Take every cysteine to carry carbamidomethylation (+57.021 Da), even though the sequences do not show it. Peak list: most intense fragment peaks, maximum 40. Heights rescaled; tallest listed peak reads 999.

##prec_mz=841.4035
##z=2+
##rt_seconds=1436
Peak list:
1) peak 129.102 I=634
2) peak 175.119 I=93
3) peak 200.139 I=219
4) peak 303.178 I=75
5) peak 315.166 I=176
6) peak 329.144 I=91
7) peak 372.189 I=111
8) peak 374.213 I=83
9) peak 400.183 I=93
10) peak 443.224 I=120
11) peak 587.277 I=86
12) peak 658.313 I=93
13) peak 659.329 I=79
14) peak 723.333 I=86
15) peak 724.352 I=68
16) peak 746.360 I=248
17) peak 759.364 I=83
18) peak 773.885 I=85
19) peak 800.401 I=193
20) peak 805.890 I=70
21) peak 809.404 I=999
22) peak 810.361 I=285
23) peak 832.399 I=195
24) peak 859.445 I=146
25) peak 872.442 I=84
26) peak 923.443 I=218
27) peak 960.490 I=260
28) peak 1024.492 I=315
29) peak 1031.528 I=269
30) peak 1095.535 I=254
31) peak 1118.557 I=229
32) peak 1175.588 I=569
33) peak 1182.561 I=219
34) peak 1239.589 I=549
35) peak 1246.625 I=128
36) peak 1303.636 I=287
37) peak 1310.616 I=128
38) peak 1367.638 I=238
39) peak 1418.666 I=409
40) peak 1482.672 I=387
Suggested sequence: AKDGAGSATLSMAM[Oxidation]AGAR
Posterior probability: 50%
Could also be: AKDGAGSATLSM[Oxidation]AMAGAR (prob. 45%)
Neutral mass: 1680.792 Da
Marked peaks (best match):
mz,ion
175.119,y1
303.178,y3
374.213,y4
723.333,y7
810.361,y8
923.443,y9
1024.492,y10
1095.535,y11
1182.561,y12
1239.589,y13
1310.616,y14
1367.638,y15
1482.672,y16
805.890,y17++
200.139,b2
315.166,b3
372.189,b4
443.224,b5
587.277,b7
658.313,b8
759.364,b9
872.442,b10
659.329,y7-CH4SO
746.360,y8-CH4SO
859.445,y9-CH4SO
960.490,y10-CH4SO
1031.528,y11-CH4SO
1118.557,y12-CH4SO
1175.588,y13-CH4SO
1246.625,y14-CH4SO
1303.636,y15-CH4SO
1418.666,y16-CH4SO
773.885,y17-CH4SO++
809.404,precursor-CH4SO++
832.399,precursor-H2O++

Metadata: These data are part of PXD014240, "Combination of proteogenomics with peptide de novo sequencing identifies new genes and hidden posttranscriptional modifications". The biological source of the sample is Sordaria macrospora. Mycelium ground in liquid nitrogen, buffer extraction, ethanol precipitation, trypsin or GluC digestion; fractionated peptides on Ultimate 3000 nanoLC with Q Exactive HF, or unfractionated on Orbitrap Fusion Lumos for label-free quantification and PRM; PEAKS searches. Recorded for this sample: strain: R19027 (wild type); genotype: wild type; genome: PRJNA391581; material: mycelium; time: 7 days; medium: BMM liquid medium; method: trypsin digestion, pH 8. Proteolysis: trypsin.